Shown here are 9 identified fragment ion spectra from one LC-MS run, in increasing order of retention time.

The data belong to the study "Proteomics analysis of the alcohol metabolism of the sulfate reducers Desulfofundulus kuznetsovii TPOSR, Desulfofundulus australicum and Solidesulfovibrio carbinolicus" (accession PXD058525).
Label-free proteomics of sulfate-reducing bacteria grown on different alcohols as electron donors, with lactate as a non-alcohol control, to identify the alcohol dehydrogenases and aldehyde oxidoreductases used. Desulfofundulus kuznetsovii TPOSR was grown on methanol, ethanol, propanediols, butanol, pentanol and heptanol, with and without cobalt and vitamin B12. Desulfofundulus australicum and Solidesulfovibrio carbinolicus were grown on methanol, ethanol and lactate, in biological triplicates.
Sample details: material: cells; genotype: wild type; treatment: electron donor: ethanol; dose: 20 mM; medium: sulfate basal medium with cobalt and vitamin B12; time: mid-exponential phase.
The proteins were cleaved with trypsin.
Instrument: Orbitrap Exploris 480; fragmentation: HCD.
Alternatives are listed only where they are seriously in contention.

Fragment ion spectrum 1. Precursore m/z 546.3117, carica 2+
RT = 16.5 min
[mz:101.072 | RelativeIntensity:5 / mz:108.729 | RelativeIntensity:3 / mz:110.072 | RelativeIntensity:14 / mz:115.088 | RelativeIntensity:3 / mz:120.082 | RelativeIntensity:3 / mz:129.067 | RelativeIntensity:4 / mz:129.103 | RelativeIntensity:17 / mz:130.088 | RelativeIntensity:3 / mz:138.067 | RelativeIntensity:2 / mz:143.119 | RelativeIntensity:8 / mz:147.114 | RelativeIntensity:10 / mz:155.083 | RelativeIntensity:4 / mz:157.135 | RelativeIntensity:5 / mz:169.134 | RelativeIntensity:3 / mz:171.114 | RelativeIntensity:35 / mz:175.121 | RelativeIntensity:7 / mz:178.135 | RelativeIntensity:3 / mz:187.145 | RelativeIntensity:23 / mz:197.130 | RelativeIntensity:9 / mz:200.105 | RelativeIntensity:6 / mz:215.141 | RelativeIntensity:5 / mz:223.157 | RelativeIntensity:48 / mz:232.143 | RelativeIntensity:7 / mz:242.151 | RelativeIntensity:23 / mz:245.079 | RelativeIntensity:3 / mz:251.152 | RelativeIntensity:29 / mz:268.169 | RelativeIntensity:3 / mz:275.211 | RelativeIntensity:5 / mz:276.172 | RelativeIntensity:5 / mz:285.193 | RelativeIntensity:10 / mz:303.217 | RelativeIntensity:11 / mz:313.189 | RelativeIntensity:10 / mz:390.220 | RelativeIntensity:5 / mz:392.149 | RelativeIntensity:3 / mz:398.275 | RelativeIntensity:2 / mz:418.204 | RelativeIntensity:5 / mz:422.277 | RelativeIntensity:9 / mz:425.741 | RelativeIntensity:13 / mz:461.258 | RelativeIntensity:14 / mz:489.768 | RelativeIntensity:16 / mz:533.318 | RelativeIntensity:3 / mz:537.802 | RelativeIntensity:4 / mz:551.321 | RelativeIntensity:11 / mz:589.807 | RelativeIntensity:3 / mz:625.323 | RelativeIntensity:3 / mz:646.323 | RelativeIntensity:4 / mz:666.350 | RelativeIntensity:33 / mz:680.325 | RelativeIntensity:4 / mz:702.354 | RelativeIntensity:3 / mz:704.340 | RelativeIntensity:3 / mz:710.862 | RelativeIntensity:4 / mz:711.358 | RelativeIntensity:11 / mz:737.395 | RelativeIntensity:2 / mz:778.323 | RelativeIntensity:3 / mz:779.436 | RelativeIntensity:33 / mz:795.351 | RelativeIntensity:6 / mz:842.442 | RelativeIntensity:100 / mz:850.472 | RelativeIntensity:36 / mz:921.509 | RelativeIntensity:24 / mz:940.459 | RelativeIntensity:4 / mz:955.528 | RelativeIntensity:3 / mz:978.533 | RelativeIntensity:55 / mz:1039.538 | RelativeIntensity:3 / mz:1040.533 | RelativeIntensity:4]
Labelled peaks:
y1: 147.114
y2: 275.211
y3: 422.277
y4: 551.321
y5: 666.350
y6: 779.436
y6++: 390.220
y7: 850.472
y7++: 425.741
y8: 921.509
y8++: 461.258
y9: 978.533
y9++: 489.768
b2: 171.114
b3: 242.151
b4: 313.189
y1-H2O: 129.103
y1-NH3: 130.088
y4-H2O: 533.318
a2: 143.119
a4: 285.193
parent-NH3++: 537.802
int(GA-CO): 101.072
int(GA): 129.067
int(GAA): 200.105
int(DE): 245.079
int(FK): 276.172
int(DEF): 392.149
imm F: 120.082
Putative peptide: LGAAIDEFKK
P(correct): 99%
Next best: nothing close
Probable second peptide in the scan: HIPVLDADGR [z=2] - y1 175.121, y2 232.143, b2 251.152, y4 418.204, y6 646.323, y8 842.442, y9 955.528

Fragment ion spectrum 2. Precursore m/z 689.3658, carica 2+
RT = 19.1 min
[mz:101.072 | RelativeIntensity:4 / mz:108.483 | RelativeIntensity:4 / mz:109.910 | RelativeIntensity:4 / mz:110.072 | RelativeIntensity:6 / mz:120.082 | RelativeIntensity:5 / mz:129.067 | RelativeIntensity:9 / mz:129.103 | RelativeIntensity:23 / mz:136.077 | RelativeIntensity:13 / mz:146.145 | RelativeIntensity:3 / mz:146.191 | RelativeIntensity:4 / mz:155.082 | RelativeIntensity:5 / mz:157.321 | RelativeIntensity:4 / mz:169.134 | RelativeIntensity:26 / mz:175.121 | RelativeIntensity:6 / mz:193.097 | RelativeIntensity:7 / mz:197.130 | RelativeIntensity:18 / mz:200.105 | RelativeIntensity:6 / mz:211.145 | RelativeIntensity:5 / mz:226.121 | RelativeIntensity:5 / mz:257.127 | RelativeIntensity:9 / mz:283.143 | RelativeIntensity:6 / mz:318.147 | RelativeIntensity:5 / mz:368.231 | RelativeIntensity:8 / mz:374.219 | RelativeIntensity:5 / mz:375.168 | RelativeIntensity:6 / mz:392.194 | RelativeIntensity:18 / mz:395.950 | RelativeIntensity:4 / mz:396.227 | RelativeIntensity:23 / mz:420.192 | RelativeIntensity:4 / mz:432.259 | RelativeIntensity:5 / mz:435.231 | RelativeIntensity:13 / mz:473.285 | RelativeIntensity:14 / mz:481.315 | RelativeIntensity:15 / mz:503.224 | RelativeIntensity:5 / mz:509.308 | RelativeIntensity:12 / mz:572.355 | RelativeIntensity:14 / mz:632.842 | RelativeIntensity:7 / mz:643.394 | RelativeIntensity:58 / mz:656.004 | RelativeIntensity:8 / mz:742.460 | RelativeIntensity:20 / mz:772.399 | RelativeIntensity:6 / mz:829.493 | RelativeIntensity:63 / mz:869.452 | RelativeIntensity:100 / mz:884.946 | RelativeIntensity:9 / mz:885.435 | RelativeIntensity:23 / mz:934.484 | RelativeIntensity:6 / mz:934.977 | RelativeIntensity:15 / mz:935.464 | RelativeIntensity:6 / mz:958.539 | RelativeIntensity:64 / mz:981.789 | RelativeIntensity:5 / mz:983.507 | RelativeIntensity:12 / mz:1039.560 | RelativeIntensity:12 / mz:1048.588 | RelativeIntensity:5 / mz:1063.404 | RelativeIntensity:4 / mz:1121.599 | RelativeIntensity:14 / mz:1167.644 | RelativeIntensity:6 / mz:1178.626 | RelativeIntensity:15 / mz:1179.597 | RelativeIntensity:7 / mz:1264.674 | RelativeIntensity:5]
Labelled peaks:
y1: 175.121
y3: 374.219
y4: 473.285
y5: 572.355
y6: 643.394
y7: 742.460
y8: 829.493
y9: 958.539
y10: 1121.599
y11: 1178.626
b2: 129.067
b3: 200.105
b4: 257.127
b5: 420.192
a2: 101.072
a5: 392.194
imm Y: 136.077
Putative peptide: AGAGYESVAVVQAR
P(correct): 99%
Next best: nothing close
Probable second peptide in the scan: LPQGLPPQDVSAR [z=2] - b2 211.145, b4 396.227, y4 432.259, y7 772.399, y8 869.452, y10 1039.560, y12 1264.674

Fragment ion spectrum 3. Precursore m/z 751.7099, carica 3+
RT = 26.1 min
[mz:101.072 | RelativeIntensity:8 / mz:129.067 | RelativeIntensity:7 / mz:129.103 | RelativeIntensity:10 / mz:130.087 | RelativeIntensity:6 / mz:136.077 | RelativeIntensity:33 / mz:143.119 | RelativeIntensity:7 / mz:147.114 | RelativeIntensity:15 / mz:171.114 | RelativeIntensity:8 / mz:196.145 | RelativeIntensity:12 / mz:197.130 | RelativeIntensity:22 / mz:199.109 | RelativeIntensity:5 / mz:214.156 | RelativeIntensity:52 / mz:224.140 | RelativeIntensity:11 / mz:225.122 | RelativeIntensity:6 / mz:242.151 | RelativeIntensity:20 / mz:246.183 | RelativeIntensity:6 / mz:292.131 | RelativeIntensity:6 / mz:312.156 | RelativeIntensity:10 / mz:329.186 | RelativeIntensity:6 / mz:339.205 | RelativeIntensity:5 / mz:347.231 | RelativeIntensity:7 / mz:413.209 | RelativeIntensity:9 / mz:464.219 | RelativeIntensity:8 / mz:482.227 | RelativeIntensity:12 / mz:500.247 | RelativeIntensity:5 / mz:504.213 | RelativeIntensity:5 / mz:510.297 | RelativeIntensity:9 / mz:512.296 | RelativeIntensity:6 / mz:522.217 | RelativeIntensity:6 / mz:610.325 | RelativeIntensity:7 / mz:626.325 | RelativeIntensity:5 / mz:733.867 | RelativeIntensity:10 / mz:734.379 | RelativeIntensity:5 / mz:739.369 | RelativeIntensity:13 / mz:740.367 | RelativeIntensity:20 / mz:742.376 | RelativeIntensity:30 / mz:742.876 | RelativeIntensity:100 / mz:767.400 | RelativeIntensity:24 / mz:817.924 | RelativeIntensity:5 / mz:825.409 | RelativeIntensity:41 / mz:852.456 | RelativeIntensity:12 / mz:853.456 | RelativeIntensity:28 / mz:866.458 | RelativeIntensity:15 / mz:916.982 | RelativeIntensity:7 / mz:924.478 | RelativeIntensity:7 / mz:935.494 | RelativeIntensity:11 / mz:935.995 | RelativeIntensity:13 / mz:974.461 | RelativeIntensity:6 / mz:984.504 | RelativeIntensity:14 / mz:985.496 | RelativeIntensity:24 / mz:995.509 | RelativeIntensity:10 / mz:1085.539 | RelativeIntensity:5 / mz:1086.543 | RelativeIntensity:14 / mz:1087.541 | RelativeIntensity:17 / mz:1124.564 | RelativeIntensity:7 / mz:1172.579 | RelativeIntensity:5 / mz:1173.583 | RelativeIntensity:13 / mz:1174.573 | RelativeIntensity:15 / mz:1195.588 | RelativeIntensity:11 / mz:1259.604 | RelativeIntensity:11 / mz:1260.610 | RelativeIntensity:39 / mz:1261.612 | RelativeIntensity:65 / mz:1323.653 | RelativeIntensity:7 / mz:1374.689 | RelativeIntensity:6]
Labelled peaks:
y7: 825.409
y7++: 413.209
y8: 924.478
y9: 995.509
y10: 1124.564
y11: 1195.588
y12: 1323.653
y14++: 767.400
y15++: 817.924
y16++: 866.458
y17++: 916.982
b2: 129.067
b3: 292.131
b5: 522.217
b5-H2O: 504.213
a2: 101.072
int(PIQ): 339.205
int(PIQAEA): 610.325
imm Y: 136.077
Putative peptide: AGYETPTPIQAEAVPHVMEGR
P(correct): 99%
Next best: nothing close
Probable second peptide in the scan: QLSSTMLNDYTVK [z=2] - y1 147.114, b2 242.151, y2 246.183, b3 329.186, y3 347.231, y4 510.297, y6 739.369, y7 852.456

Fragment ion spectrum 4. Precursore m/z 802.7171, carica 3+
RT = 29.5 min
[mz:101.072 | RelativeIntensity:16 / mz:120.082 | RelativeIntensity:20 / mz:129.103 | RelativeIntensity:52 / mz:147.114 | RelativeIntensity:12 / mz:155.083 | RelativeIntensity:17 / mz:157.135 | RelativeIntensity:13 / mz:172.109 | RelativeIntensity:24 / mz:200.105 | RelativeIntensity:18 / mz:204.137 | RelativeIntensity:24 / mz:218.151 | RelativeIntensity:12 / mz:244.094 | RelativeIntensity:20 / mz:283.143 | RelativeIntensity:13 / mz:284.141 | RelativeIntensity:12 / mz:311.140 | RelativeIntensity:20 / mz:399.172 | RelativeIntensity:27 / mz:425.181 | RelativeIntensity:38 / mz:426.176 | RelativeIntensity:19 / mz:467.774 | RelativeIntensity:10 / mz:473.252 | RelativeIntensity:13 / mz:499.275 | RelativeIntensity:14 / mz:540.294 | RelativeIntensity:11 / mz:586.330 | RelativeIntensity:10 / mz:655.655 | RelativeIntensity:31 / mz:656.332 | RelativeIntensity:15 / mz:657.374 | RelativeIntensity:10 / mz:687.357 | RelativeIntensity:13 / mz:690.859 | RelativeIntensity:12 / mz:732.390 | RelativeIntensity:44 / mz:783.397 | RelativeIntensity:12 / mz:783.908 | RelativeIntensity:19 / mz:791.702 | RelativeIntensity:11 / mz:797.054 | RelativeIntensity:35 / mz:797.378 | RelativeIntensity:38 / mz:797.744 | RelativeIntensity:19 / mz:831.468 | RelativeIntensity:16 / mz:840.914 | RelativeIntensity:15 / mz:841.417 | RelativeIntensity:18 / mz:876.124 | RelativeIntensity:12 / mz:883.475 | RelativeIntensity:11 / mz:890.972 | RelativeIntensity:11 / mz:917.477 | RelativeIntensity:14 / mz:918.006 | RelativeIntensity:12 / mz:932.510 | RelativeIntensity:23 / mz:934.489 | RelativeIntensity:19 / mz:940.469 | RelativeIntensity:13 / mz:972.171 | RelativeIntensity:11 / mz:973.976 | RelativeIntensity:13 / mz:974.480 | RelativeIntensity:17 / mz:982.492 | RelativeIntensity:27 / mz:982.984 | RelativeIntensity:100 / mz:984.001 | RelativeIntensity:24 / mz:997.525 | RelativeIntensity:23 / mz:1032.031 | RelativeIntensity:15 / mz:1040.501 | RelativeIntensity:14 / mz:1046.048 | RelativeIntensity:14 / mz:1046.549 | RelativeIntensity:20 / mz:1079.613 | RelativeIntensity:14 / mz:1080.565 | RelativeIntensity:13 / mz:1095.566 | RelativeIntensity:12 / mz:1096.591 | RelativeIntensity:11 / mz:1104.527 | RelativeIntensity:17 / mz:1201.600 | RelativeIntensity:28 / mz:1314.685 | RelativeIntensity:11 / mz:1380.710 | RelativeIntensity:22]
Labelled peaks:
y1: 147.114
y2: 204.137
y7: 732.390
y8: 831.468
y9: 932.510
y10++: 540.294
y15++: 783.397
y16++: 840.914
y18++: 982.492
b2: 200.105
y1-H2O: 129.103
y6-H2O: 657.374
y18-NH3++: 973.976
b4-NH3: 311.140
b5-H2O: 425.181
a1: 101.072
a2: 172.109
parent-NH3+++: 797.054
int(GAD): 244.094
int(DPW): 399.172
imm F: 120.082
y16++ isotope: 841.417
y18-NH3++ isotope: 974.480
Putative peptide: QAGADPWDSVGDQFTVGDKVEGK
P(correct): 90%
Next best: nothing close

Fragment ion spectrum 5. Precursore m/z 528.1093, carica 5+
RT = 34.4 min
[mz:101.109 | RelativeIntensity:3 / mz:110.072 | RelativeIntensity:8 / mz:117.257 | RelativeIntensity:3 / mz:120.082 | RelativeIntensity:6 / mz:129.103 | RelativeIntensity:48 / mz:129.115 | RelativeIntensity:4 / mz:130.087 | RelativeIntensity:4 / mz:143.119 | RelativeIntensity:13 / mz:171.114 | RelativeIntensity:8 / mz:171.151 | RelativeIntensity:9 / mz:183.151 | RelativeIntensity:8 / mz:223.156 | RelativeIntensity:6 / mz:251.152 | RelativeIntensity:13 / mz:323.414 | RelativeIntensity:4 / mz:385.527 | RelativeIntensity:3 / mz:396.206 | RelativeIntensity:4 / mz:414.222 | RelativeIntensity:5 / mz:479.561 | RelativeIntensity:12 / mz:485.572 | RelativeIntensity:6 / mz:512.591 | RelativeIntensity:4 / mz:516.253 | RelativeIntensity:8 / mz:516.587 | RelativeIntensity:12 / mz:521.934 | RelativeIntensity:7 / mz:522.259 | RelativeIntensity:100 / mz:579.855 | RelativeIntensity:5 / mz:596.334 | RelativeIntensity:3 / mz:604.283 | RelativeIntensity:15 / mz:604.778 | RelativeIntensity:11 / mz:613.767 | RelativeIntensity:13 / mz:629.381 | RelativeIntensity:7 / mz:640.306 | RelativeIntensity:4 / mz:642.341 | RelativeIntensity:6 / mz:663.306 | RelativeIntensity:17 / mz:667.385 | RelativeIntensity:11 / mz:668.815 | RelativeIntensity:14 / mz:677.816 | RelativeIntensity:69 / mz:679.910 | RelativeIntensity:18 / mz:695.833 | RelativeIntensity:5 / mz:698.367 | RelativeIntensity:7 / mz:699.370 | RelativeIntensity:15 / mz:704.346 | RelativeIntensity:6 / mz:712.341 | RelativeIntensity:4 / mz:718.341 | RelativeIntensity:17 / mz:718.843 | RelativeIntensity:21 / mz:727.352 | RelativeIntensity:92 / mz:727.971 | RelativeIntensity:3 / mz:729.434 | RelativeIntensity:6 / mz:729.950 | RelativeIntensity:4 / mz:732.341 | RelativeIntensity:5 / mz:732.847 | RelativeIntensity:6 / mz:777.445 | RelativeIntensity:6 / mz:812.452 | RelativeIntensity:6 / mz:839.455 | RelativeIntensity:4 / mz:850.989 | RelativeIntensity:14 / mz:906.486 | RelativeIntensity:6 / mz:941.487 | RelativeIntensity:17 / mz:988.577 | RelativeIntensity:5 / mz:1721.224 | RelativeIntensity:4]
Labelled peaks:
y8: 988.577
y10++: 579.855
y11++: 629.381
y12++: 679.910
y13++: 729.434
y16++: 850.989
b2: 171.114
b7: 667.385
a2: 143.119
imm K: 101.109
imm R: 129.115
Putative peptide: VAKPGDVVAVGDAVTVAVKDIDLTKR
P(correct): 90%
Next best: nothing close

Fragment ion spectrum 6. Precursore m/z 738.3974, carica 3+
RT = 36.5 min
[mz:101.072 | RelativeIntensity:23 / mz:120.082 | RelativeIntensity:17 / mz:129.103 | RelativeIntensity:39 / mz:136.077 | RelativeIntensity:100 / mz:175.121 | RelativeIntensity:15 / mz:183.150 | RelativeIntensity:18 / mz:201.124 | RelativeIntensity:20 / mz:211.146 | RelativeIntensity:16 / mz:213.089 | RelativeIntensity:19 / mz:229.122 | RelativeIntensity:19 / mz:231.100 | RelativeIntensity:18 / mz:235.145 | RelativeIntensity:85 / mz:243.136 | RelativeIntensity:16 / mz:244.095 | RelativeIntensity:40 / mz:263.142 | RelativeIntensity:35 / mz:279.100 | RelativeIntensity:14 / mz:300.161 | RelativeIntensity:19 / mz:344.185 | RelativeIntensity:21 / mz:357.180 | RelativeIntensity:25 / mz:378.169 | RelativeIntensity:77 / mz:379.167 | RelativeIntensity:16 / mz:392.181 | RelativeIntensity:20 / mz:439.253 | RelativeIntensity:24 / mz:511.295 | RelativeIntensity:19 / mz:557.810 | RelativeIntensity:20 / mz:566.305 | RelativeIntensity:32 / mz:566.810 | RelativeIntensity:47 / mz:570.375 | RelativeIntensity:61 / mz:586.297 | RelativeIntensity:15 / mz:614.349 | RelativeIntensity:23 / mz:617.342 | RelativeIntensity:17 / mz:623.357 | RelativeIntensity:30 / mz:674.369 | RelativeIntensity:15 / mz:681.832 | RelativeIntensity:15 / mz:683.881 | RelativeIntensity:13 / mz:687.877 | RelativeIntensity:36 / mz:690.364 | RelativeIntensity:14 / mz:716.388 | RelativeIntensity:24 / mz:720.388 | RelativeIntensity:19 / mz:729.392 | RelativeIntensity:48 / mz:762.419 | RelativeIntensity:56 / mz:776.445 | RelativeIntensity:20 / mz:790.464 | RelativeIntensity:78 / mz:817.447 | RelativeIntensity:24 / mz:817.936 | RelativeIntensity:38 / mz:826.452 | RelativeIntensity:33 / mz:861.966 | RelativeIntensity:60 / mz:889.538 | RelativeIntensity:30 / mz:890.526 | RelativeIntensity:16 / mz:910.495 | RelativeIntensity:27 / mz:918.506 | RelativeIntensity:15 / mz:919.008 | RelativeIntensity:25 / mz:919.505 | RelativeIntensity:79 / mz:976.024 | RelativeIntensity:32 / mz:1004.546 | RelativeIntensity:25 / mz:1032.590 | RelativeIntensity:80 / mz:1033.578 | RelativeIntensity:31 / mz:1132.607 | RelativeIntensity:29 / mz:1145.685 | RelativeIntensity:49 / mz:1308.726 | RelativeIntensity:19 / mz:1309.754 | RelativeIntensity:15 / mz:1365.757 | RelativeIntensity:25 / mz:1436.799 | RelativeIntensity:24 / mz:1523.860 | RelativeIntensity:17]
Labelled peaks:
y1: 175.121
y5: 570.375
y7: 790.464
y8: 919.505
y9: 1032.590
y10: 1145.685
y11: 1308.726
y12: 1365.757
y13: 1436.799
y14++: 762.419
y15++: 826.452
y16++: 861.966
y17++: 918.506
y18++: 976.024
b2: 263.142
b3: 378.169
y12-H2O++: 674.369
y15-H2O++: 817.447
y15-NH3++: 817.936
a2: 235.145
int(DL-CO): 201.124
int(DL): 229.122
int(LE): 243.136
int(YD): 279.100
int(SAGY): 379.167
int(YDL): 392.181
imm Q: 101.072
imm Y: 136.077
y17++ isotope: 919.008
Putative peptide: VYDLAQSAGYLLEGYPAKVR
P(correct): 99%
Next best: nothing close

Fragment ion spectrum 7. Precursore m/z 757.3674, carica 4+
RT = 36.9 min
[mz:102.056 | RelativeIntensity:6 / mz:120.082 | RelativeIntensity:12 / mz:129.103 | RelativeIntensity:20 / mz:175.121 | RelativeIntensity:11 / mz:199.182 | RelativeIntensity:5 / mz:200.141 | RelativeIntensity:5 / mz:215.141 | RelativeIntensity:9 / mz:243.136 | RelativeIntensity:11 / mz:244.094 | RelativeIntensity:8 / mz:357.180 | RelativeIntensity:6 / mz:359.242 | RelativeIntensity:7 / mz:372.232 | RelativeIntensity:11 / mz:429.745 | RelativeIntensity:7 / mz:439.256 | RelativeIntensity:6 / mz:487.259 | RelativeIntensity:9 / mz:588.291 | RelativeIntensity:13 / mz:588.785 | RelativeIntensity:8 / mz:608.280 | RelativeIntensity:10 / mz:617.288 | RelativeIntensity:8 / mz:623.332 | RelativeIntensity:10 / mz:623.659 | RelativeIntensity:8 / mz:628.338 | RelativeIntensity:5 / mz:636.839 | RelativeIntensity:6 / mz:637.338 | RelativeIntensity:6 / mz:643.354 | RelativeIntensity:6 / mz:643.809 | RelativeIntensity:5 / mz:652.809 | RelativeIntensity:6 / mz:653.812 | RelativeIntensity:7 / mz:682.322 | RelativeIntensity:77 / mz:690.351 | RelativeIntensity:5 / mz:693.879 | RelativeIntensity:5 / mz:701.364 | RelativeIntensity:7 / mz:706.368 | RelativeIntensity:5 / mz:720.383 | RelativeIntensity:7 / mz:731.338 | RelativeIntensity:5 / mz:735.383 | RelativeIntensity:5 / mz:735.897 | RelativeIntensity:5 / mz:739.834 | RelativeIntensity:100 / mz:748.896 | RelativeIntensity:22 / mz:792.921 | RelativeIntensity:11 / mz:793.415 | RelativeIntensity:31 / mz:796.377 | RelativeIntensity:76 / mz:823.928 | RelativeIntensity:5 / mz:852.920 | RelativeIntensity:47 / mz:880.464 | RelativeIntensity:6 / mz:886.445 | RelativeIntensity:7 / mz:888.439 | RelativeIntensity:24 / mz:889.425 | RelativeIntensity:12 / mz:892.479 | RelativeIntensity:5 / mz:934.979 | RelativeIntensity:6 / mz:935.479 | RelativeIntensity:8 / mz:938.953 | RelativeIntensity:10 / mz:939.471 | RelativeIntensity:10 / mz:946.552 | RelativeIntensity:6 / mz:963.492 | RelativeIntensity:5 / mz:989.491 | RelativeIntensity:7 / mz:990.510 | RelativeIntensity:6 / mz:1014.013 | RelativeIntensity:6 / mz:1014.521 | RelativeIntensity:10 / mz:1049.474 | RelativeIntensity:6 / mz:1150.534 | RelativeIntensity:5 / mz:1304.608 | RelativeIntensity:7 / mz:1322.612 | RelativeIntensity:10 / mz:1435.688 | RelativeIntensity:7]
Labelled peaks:
y1: 175.121
y3: 359.242
y6++: 372.232
y7++: 429.745
y8++: 487.259
y10++: 588.291
y11++: 653.812
y12++: 682.322
y13++: 739.834
y14++: 796.377
y15++: 852.920
y16++: 888.439
y17++: 938.953
y18++: 989.491
b2: 200.141
b6: 690.351
b9: 1049.474
b10: 1150.534
b12: 1322.612
b11-H2O++: 617.288
b12-H2O: 1304.608
b12-H2O++: 652.809
imm E: 102.056
imm F: 120.082
Putative peptide: AKEVFDTEETTALIDGMSDDDLRDALR
P(correct): 98%
Next best: nothing close

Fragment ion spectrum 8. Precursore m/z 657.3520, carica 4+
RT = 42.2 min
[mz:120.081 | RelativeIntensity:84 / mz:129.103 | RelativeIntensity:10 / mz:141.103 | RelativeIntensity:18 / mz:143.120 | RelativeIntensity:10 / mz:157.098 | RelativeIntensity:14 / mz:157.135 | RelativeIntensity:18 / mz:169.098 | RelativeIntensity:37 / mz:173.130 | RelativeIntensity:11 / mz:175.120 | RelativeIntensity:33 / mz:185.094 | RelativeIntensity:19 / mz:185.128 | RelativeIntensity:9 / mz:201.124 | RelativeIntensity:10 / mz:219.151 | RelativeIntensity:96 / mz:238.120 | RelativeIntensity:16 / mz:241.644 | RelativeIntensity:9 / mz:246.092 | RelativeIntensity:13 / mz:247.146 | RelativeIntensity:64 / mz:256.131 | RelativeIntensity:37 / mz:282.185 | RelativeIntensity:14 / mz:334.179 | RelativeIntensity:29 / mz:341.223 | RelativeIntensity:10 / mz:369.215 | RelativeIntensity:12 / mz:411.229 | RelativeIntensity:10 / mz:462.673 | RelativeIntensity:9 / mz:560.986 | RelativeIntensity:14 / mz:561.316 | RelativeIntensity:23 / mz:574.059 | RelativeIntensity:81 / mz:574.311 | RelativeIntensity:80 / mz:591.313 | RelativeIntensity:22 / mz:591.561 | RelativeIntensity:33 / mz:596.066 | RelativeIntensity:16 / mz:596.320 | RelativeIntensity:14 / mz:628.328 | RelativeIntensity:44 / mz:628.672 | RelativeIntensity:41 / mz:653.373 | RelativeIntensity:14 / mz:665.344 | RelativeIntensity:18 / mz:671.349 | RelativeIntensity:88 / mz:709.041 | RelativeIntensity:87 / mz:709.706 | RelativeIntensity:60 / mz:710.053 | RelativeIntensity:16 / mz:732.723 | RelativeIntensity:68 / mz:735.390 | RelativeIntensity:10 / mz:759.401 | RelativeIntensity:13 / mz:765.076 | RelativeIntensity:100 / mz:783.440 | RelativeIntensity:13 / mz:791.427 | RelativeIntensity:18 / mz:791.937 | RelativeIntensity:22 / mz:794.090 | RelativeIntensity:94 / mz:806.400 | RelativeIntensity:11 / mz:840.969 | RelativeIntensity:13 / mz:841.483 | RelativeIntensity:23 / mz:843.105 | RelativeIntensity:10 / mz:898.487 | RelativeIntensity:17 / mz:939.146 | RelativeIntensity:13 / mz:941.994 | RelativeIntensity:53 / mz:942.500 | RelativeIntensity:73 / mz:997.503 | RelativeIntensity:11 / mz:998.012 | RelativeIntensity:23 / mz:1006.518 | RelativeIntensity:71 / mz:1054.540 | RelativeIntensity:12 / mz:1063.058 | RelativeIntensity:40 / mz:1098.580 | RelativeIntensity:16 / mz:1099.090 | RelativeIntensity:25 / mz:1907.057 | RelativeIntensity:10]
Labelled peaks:
y1: 175.120
y9++: 561.316
y11++: 653.373
y13++: 791.427
y14++: 840.969
y14+++: 560.986
y15++: 898.487
y16++: 941.994
y16+++: 628.328
y17++: 1006.518
y17+++: 671.349
y18++: 1063.058
y18+++: 709.041
y19++: 1098.580
y19+++: 732.723
y20+++: 765.076
y20++++: 574.059
y21+++: 794.090
y22+++: 843.105
b2: 247.146
b3: 334.179
y17-H2O++: 997.503
y17-NH3++: 998.012
b19-H2O++: 1054.540
a2: 219.151
int(PA-CO): 141.103
int(SP-CO): 157.098
int(AI-CO): 157.135
int(PA): 169.098
int(SP): 185.094
int(AI): 185.128
int(SPA-H2O): 238.120
int(SPA): 256.131
int(PAI): 282.185
int(SPAI): 369.215
int(PAIE): 411.229
imm F: 120.081
y20++++ isotope: 574.311
y16++ isotope: 942.500
y19++ isotope: 1099.090
Putative peptide: VFSPAIESDVFEALRYETAVARR
P(correct): 99%
Next best: nothing close

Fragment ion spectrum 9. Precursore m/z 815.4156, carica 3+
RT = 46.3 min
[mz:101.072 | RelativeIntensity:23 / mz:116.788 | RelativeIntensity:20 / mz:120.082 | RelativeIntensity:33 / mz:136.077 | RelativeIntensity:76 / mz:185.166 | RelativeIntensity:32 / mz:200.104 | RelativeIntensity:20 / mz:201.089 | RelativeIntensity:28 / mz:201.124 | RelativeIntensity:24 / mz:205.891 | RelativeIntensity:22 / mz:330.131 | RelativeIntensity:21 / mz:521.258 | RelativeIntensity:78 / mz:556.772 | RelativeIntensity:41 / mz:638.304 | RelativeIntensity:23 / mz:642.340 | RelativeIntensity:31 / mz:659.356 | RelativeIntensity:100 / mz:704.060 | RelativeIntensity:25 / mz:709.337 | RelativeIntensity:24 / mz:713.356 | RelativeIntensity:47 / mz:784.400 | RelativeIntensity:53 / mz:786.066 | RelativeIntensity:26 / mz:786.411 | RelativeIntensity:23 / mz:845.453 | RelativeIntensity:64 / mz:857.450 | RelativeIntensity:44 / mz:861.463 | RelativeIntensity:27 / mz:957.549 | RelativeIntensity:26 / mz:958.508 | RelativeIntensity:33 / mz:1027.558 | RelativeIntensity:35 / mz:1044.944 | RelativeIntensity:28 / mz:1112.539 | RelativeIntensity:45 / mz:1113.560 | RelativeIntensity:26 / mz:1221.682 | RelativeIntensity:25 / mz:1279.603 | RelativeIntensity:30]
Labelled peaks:
y6: 786.411
y7: 857.450
y9: 1027.558
b7: 713.356
b8: 784.400
b10++: 521.258
b11: 1112.539
b11++: 556.772
b12++: 638.304
b14++: 709.337
int(AQ): 200.104
int(EA): 201.089
imm Q: 101.072
imm F: 120.082
imm Y: 136.077
Putative peptide: DRADLAAAQEAYAAAVASYIEFK
P(correct): 90%
Next best: nothing close